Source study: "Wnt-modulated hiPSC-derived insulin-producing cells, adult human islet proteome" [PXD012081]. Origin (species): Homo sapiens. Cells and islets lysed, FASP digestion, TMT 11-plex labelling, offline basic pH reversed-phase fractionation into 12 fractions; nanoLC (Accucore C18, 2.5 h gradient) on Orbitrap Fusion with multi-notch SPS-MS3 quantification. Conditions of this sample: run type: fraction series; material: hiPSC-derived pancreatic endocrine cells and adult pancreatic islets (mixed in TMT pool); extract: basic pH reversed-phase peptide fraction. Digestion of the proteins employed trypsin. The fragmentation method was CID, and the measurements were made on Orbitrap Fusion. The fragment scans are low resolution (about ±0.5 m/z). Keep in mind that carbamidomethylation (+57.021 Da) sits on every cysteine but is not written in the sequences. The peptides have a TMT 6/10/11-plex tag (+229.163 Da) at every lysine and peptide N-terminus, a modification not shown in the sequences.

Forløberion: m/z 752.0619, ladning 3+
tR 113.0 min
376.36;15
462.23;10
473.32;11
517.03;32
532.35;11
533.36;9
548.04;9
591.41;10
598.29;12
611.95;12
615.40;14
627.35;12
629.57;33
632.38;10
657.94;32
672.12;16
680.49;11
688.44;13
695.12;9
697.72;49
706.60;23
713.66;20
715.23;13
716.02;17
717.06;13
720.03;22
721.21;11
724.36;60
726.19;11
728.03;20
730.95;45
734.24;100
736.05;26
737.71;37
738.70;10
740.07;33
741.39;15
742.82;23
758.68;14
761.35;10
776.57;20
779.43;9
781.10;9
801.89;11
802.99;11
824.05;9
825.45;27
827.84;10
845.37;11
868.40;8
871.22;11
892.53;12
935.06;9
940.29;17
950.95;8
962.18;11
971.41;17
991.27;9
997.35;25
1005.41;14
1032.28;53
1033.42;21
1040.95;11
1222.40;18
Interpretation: APSIVQDGPQPSSGLEGMVR (confident)
Mods: only the fixed ones; Formula: C93[13C]4H161N26[15N]O32S; Error: +0.6 ppm; Intensity explained: 27%; Cleavages seen: 8 of 19; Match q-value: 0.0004; Source protein: FERM, ARHGEF and pleckstrin domain-containing protein 2 (FARP2, O94887); Protein positions: 1031-1050; Order not fixed by the main ion series: A1-I4, P9-Q10, P11-S13, G14-E16, G17-R20
Fragment assignments: {"y4": 462.23, "y10 2+": 517.03, "b4": 598.29, "b10 2+": 611.95, "y12 2+": 629.57, "y13 2+": 657.94, "y14 2+": 715.23, "y7": 761.35, "y15 2+": 779.43, "b6": 825.45, "b7": 940.29, "b8": 997.35, "y10": 1032.28, "y10 13C": 1033.42, "b10": 1222.40}